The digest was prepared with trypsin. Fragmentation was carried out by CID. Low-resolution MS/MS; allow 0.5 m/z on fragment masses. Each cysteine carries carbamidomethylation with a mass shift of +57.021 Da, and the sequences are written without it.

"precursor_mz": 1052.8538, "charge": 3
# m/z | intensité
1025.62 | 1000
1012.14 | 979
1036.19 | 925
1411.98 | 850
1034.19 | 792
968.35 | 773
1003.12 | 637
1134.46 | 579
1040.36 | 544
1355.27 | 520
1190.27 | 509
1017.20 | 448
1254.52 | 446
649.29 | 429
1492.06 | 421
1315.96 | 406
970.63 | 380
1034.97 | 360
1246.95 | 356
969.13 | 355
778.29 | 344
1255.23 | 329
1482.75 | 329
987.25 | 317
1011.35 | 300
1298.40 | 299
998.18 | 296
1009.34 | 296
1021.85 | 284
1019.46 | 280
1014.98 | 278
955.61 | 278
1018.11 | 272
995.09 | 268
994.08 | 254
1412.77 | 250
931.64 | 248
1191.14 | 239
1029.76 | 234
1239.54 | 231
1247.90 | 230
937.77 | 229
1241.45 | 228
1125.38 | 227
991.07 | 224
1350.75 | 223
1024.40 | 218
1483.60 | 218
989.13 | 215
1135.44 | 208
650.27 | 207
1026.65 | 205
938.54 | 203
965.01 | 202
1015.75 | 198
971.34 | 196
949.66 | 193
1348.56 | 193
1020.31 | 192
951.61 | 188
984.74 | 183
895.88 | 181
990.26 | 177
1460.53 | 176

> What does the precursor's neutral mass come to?
The calculation (m/z − 1.00728) × 3 returns 3155.540 Da.

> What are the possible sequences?
VHQVVLPEDAVDYETLTLDQIESNICR [99%]

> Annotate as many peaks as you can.
y5 = 649.29, y5 isotope = 650.27, y6 = 778.29, b16-H2O++ = 895.88, b17++ = 955.61, b18++ = 1012.14, y8 = 1019.46, y8 isotope = 1020.31, y9 = 1134.46, y9 isotope = 1135.44, b21++ = 1190.27, y21++ = 1241.45, b22++ = 1254.52, b23++ = 1298.40, y11 = 1348.56, b24++ = 1355.27, b25++ = 1411.98, y25++ = 1460.53, b26++ = 1492.06

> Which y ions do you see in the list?
y5, y6, y8, y9, y11, y21 and y25.

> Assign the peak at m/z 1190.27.
m/z: 1190.27 | Ion: b21++ | Description: the first 21 residues (VHQVVLPEDAVDYETLTLDQI), charge 2+